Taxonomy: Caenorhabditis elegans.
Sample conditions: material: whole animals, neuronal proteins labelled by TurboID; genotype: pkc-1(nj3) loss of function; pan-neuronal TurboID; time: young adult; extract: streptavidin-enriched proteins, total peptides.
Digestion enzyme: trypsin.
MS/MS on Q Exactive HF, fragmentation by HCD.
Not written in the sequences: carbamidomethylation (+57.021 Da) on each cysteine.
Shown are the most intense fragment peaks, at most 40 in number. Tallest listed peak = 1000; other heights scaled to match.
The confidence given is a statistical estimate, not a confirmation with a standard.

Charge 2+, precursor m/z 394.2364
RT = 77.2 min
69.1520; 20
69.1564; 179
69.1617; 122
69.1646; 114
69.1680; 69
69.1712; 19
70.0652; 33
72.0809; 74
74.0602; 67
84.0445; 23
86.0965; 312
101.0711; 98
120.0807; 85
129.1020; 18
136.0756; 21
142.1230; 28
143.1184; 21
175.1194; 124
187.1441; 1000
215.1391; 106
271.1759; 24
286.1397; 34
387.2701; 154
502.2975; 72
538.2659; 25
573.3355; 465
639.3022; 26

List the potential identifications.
{"TIADVIR": "98%"}

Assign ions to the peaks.
72.0809 immonium V | 74.0602 a1 | 86.0965 immonium L/I | 175.1194 y1 | 187.1441 a2 | 215.1391 b2 | 271.1759 y2-NH3 | 286.1397 int. ADV | 387.2701 y3 | 502.2975 y4 | 573.3355 y5

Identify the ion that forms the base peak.
The signal at m/z 187.1441 is annotated a2: the first 2 residues (TI), charge 1+, minus CO.

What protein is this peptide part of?
T-complex protein 1 subunit gamma (cct-3, Q9N4J8), residues 34 to 40.

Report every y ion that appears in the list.
y1, y3, y4 and y5.

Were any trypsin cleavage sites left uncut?
No, none.